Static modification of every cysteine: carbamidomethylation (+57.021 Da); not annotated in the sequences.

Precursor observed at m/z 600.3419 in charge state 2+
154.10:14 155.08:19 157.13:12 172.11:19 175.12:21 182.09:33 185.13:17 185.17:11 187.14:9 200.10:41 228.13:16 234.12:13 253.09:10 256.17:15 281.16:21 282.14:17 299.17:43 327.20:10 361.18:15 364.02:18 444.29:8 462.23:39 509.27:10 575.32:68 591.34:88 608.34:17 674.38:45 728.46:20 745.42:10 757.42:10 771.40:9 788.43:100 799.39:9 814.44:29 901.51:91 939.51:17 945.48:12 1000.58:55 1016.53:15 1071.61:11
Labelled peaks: 175.12 y1, 361.18 y3, 462.23 y4, 575.32 y5, 674.38 y6, 788.43 y7, 901.51 y8, 1000.58 y9, 1071.61 y10, 200.10 b2, 299.17 b3, 771.40 y7-NH3, 182.09 b2-H2O, 281.16 b3-H2O, 282.14 b3-NH3, 509.27 b5-NH3, 608.34 b6-NH3, 172.11 a2, 591.34 p-H2O^2, 228.13 internal-LN, 327.20 internal-VLN
ID: QAVLNVITGER
Posterior probability: 99%
Theoretical neutral mass: 1198.6670 Da | Explained intensity: 74% | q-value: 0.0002 | From protein: Pyruvate carboxylase c-terminal domain (pycA, O67484) | Species: Aquifex aeolicus | Neutral mass: 1198.669 Da

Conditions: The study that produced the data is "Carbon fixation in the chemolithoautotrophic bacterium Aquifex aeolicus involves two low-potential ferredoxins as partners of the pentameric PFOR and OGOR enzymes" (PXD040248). organism=Aquifex aeolicus. The sample: strain: VF5; material: cells; medium: SME mineral medium with thiosulfate under H2/CO2; time: late exponential phase; extract: total protein extract (5% SDS), S-Trap digestion. The proteins underwent trypsin digestion. Which instrument and fragmentation? Q Exactive and HCD.